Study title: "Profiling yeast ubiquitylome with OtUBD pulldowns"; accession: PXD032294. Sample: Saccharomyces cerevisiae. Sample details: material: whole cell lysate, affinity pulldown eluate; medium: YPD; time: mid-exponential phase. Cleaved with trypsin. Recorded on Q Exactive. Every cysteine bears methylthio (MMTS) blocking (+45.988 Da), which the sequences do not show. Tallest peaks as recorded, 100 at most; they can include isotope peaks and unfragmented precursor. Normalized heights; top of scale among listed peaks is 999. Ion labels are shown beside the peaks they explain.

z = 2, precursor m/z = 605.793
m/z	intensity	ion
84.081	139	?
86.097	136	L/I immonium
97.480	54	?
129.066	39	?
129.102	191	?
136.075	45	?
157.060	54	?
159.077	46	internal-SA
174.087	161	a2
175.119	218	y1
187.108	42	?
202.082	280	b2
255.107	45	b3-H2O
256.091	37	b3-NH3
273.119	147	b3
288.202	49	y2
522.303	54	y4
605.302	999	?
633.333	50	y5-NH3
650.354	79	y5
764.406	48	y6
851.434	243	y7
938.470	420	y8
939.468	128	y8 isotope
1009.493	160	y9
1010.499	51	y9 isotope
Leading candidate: NSASSNQSFIR - near certain
Calculated monoisotopic mass: 1209.5738 Da; Bond coverage: 8 of 10; Organism: Saccharomyces cerevisiae; Observed mass: 1209.571 Da; Residues the ladder does not order: N1-S2, S8-F9